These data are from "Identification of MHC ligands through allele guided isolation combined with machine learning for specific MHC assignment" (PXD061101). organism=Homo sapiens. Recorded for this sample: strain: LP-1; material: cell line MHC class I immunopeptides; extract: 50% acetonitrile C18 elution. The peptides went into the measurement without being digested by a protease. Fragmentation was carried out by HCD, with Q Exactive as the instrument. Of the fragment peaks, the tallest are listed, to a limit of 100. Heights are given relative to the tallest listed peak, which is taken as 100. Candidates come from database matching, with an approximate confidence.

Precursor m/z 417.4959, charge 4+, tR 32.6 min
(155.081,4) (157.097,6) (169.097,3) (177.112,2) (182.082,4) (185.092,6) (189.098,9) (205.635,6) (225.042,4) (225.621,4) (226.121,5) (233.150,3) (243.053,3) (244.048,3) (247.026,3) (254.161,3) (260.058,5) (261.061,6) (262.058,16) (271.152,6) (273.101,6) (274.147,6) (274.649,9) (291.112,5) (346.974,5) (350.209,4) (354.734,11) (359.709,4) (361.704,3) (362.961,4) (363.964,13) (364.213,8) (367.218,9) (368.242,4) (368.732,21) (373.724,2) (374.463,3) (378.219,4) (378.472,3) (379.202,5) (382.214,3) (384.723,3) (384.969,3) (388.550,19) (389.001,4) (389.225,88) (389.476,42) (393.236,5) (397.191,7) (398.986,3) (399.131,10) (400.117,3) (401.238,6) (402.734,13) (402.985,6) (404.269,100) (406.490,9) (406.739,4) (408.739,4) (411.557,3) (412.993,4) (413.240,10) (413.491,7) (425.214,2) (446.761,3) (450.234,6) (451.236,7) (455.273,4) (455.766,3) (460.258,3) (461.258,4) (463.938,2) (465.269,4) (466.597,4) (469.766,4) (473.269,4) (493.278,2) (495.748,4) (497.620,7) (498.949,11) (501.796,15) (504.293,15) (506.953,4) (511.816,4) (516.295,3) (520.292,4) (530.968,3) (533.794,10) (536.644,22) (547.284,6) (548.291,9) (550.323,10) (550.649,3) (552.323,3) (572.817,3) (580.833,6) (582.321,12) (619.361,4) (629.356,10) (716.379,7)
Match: RPRPGTGLGRVMRTL
Reliability: very likely, 90%
Modifications: none | Molecular formula: C70H127N27O18S | Calculated monoisotopic mass: 1665.9573 Da | Bond coverage: 11 of 14 | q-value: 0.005 | Protein: Transmembrane emp24 domain-containing protein 9 (TMED9, Q9BVK6) | Location: 11-25 | Species: Homo sapiens | Measured neutral mass: 1665.954 Da | Order taken from the database: L8-G9, M12-R13, T14-L15
What each peak is:
205.635  b3++
233.150  y2
254.161  b2
350.209  b10+++
361.704  b7++
378.472  y14++++
393.236  b3-NH3
412.993  prec-H2O++++
413.240  prec-NH3++++
413.491  prec-NH3++++ M+1
446.761  b9++
501.796  y9++
504.293  y14+++
516.295  b10-NH3++
520.292  y4
552.323  y10++
580.833  y11++
619.361  y5
629.356  y12++